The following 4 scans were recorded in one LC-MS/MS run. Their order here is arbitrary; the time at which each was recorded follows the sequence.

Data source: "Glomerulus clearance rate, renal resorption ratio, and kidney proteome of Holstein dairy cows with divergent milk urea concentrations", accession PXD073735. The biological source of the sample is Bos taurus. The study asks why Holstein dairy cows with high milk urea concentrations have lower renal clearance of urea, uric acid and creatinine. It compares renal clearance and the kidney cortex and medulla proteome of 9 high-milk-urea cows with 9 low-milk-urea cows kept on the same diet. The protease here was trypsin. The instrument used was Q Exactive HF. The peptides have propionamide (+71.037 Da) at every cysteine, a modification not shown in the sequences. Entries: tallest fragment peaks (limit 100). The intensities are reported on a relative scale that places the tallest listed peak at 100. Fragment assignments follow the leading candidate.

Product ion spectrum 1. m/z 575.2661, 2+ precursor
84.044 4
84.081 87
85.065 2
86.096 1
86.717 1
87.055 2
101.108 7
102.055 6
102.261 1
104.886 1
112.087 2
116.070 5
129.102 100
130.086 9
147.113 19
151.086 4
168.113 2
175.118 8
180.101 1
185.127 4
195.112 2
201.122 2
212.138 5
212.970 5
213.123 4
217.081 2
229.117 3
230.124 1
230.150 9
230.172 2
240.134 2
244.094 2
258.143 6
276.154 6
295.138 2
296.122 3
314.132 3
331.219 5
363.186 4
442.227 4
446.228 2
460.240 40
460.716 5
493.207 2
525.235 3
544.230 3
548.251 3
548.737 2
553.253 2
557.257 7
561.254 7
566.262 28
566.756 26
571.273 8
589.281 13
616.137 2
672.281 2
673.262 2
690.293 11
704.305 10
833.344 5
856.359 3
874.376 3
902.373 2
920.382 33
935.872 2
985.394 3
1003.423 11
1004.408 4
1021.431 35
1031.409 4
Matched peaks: 147.113: y1 | 276.154: y2 | 363.186: y3 | 460.240: y4 | 589.281: y5 | 704.305: y6 | 833.344: y7 | 920.382: y8 | 1021.431: y9 | 230.150: b2 | 446.228: b4 | 561.254: b5 | 690.293: b6 | 874.376: b8 | 1003.423: b9 | 129.102: y1-H2O | 130.086: y1-NH3 | 258.143: y2-H2O | 442.227: y4-H2O | 571.273: y5-H2O | 902.373: y8-H2O | 1004.408: y9-NH3 | 212.138: b2-H2O | 213.123: b2-NH3 | 672.281: b6-H2O | 673.262: b6-NH3 | 856.359: b8-H2O | 493.207: b9-H2O^2 | 101.108: a1 | 566.262: p-H2O^2 | 566.756: p-NH3^2 | 217.081: int SE | 296.122: int EPS-H2O | 314.132: int EPS | 84.044: E-H2O immonium | 84.081: K-NH3 immonium | 102.055: E immonium
Assignment: KTSEDEPSEK
Certainty: 99%
Retention time: 8.2 min

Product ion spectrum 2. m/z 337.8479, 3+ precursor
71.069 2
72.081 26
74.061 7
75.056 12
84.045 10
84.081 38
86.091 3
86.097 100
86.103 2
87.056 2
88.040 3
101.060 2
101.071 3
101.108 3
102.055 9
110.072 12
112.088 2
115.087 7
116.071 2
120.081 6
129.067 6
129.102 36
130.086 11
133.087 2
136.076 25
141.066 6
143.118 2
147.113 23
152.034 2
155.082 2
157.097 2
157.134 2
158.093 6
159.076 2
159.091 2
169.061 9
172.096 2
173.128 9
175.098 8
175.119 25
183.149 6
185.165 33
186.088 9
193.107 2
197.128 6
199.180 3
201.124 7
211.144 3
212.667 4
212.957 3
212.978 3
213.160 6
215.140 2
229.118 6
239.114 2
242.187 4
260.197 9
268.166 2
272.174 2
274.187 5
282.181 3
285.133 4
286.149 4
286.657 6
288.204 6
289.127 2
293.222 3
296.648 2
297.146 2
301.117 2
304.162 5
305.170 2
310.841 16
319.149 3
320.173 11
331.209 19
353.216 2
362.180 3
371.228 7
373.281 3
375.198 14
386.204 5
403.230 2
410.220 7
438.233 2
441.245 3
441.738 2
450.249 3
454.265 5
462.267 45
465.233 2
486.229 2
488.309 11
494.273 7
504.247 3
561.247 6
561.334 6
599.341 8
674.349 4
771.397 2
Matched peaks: 175.119: y1 | 274.187: y2 | 331.209: y3 | 494.273: y4 | 242.187: b2 | 371.228: b3 | 158.093: y1-NH3 | 353.216: b3-H2O | 454.265: b4-CH4SO | 674.349: b6-CH4SO | 101.108: a1 | 72.081: V immonium | 84.045: E-H2O immonium | 84.081: K-NH3 immonium | 86.097: L/I immonium | 102.055: E immonium | 112.088: R-NH3 immonium | 136.076: Y immonium
Assignment: KLEM[Oxidation]YGVR
Certainty: 99%
Retention time: 27.5 min

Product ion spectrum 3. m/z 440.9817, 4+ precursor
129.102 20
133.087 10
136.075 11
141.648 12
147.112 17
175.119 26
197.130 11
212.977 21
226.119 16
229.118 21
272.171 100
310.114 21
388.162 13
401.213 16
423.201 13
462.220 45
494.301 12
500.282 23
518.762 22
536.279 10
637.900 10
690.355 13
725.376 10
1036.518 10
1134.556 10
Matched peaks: 175.119: y1 | 272.171: y2 | 401.213: y3 | 500.282: y4 | 310.114: b3 | 423.201: b4 | 536.279: b5 | 462.220: b8^2 | 1036.518: b9 | 518.762: b9^2 | 226.119: int PQ | 229.118: int VE | 388.162: int SYH | 136.075: Y immonium
Assignment: DHGLLSYHIPQVEPR
Certainty: 99%
Retention time: 68.7 min

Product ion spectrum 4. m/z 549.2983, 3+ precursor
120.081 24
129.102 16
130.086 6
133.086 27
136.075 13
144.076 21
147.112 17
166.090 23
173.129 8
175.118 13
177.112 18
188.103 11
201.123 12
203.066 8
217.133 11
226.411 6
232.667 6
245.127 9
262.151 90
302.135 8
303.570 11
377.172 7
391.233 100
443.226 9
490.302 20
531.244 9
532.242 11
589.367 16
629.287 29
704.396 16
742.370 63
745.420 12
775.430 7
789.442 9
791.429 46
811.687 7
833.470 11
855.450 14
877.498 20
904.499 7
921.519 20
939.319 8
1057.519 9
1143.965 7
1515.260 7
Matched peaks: 147.112: y1 | 391.233: y3 | 490.302: y4 | 589.367: y5 | 704.396: y6 | 791.429: y7 | 443.226: b4 | 629.287: b6 | 742.370: b7 | 855.450: b8 | 1057.519: b10 | 129.102: y1-H2O | 130.086: y1-NH3 | 173.129: int LS-CO | 201.123: int LS | 203.066: int SD | 217.133: int PF-CO | 245.127: int PF | 302.135: int SDV | 120.081: F immonium
Assignment: KAQDEGLLSDVVPFK
Certainty: 99%
Retention time: 81.7 min